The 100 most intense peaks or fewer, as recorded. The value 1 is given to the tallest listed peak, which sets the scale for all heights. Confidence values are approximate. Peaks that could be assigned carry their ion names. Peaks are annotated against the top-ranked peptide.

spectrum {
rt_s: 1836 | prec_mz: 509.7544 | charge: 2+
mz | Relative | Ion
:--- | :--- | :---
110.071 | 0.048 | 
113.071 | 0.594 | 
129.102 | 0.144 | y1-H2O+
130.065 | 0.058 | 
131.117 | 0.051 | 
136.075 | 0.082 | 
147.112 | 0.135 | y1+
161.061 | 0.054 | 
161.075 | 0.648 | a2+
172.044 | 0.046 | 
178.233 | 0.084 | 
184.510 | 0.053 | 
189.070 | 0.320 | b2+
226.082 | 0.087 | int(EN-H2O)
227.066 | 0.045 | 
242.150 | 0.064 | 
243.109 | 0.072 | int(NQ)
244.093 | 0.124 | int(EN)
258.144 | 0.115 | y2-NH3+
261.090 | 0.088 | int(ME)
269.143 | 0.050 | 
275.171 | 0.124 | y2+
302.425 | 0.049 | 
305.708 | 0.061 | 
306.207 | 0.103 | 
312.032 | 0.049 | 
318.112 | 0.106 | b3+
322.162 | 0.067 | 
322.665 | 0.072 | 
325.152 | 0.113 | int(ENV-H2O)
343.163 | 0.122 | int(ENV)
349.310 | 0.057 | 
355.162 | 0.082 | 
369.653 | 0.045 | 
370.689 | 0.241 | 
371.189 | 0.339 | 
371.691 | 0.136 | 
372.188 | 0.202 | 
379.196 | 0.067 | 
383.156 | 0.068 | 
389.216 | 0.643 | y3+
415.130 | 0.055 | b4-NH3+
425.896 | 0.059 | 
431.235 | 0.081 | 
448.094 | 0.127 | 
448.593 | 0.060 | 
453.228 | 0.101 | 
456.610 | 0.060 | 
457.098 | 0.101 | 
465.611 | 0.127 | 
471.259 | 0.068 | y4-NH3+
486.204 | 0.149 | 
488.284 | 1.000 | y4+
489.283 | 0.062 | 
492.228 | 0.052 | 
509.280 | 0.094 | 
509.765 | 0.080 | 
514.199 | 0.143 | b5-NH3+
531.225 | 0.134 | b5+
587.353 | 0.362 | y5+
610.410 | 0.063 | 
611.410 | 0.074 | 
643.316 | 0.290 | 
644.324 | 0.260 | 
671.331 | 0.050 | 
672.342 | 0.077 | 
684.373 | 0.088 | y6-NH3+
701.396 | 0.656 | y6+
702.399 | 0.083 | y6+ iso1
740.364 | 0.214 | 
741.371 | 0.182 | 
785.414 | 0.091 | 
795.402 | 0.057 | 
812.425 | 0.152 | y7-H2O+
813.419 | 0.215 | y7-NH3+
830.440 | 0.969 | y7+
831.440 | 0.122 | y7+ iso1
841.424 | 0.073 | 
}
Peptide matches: {"GMENVVNQK": "99%"}
Modifications: none | Calculated monoisotopic mass: 1017.4913 Da | Source protein: Secretogranin-2 (Scg2, Q03517)

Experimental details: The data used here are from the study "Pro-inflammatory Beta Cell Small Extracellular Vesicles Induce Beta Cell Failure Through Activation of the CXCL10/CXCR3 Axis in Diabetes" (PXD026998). The material is from Mus musculus. Digestion was done with trypsin. Tandem mass spectra were obtained on Orbitrap Fusion Lumos by means of HCD fragmentation.